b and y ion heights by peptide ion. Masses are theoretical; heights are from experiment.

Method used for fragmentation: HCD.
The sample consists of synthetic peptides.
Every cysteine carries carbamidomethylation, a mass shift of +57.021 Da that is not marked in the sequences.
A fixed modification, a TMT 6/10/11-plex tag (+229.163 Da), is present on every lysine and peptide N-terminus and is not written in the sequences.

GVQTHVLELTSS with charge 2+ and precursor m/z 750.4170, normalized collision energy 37
193.0819;4 <y2>
386.2601;5 <b2>
426.2505;100 <b6 2+>
482.7925;46 <b7 2+>
514.3187;21 <b3>
547.3138;79 <b8 2+>
603.8558;9 <b9 2+>
615.3663;71 <b4>
752.4252;50 <b5>
851.4937;16 <b6>
964.5778;5 <b7>
1093.6204;5 <b8>

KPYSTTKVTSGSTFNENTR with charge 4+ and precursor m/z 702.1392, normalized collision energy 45
175.1190;100 <y1>
276.1666;20 <y2>
294.2177;46 <b1 2+>
342.7441;4 <b2 2+>
390.2096;50 <y3>
424.2757;16 <b3 2+>
467.7917;19 <b4 2+>
498.6480;14 <b7 3+>
518.3156;15 <b5 2+>
519.2521;16 <y4>
531.6708;8 <b8 3+>
565.3534;13 <b9 3+>
568.8394;13 <b6 2+>
587.4281;86 <b1>
613.3712;11 <b11 3+>
633.2951;24 <y5>
642.3819;13 <b12 3+>
747.4684;16 <b7 2+>
780.3635;26 <y6>
835.4390;11 <y13 2+>
847.5442;12 <b3>
881.4112;17 <y7>
885.9628;10 <y14 2+>
934.5762;12 <b4>
963.0692;6 <b12 2+>
968.4432;15 <y8>
1025.4647;35 <y9>
1110.0607;17 <y18 2+>
1112.4967;39 <y10>
1136.6716;9 <b6>
1213.5443;66 <y11>
1312.6128;32 <y12>

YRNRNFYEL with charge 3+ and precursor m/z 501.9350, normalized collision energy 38
132.1019;100 <y1>
275.1710;27 <b2 2+>
332.1924;9 <b3 2+>
393.2336;9 <b1>
410.2430;24 <b4 2+>
467.2644;27 <b5 2+>
540.7986;36 <b6 2+>
549.3347;9 <b2>
622.3303;36 <b7 2+>
686.8516;21 <b8 2+>
955.4632;6 <y7>

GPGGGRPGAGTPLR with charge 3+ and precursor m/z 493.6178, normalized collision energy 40
175.1190;100 <y1>
193.1315;1 <y3 2+>
287.1917;19 <b1>
288.2030;6 <y2>
356.2086;30 <b6 2+>
384.2444;2 <b2>
384.7218;13 <y8 2+>
385.2558;12 <y3>
433.2457;3 <b8 2+>
441.2659;14 <b3>
468.7643;6 <b9 2+>
497.2750;19 <b10 2+>
498.2874;16 <b4>
543.3250;15 <y5>
547.7988;48 <b11 2+>
548.3045;28 <y12 2+>
555.3088;19 <b5>
596.3253;6 <b12 2+>
596.8309;15 <y13 2+>
614.3621;11 <y6>
652.8672;17 <b13 2+>
671.3835;26 <y7>
768.4363;58 <y8>
1094.5905;2 <b11>

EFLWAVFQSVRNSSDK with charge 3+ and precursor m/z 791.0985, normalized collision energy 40
359.2128;72 <b1>
376.2757;100 <y1>
506.2812;71 <b2>
561.3093;5 <y8 2+>
578.3347;12 <y3>
619.3653;74 <b3>
625.3386;3 <y9 2+>
665.3668;18 <y4>
698.8727;4 <y10 2+>
748.4069;10 <y11 2+>
779.4097;25 <y5>
783.9255;13 <y12 2+>
796.9430;4 <b11 2+>
805.4446;42 <b4>
876.4817;80 <b5>
876.9651;21 <y13 2+>
933.5072;11 <y14 2+>
935.5108;5 <y6>
975.5501;41 <b6>
998.5099;21 <b15 2+>
1007.0414;16 <y15 2+>
1122.6185;10 <b7>
1249.6698;4 <y9>
1250.6771;8 <b8>
1337.7091;5 <b9>
1396.7382;7 <y10>
1495.8066;4 <y11>
1566.8438;7 <y12>